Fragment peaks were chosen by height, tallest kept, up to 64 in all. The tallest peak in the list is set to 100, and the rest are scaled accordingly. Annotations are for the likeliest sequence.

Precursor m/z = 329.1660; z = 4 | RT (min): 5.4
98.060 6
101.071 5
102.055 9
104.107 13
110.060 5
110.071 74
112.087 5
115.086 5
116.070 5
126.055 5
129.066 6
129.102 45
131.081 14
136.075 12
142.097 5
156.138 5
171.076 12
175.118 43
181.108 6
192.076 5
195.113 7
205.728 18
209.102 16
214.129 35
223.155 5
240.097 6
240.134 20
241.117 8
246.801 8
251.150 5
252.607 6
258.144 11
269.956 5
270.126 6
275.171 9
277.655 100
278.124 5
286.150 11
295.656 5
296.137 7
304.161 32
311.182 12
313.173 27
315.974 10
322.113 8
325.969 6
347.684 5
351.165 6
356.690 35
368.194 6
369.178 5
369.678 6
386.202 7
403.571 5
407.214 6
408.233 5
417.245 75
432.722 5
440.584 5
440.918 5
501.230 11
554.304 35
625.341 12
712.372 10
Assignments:
m/z 101.071: imm. Q
m/z 102.055: imm. E
m/z 110.071: imm. H
m/z 112.087: imm. R-NH3
m/z 175.118: y1
m/z 181.108: internal AH-CO
m/z 209.102: internal AH
m/z 223.155: internal HL-CO
m/z 240.134: b2-H2O
m/z 241.117: b2-NH3
m/z 251.150: internal HL
m/z 258.144: b2
m/z 277.655: y4++
m/z 278.124: internal SAH-H2O
m/z 286.150: y2-H2O
m/z 296.137: internal SAH
m/z 304.161: y2
m/z 313.173: y5++
m/z 347.684: y6-H2O++
m/z 356.690: y6++
m/z 368.194: b3-H2O
m/z 369.178: b3-NH3
m/z 386.202: b3
m/z 407.214: y7++
m/z 417.245: y3
m/z 501.230: b4
m/z 554.304: y4
m/z 625.341: y5
m/z 712.372: y6
Sequence: KEQDTSAHLER - 0.99
Mods: none | Elemental formula: C53H88N18O21 | Monoisotopic mass: 1312.6371 Da | Share of listed intensity explained: 65% | Bonds covered: 9 of 10 | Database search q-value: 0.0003 | Stretches of unproven order: K1-E2

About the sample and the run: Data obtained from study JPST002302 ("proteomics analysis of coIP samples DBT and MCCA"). This one is from Mus musculus. Co-immunoprecipitation proteomics from mouse hearts to examine interaction partners of BCKDH complex component DBT and of MCCA in wild type versus mitolnc-deficient mice. Specific antibody pull-downs are compared with IgG control pull-downs, with three biological replicates per group, each analysed as several runs. Conditions of this sample: treatment: anti-MCCA antibody pull-down. Enzymatic digestion was performed using trypsin. Setup: Q Exactive, HCD.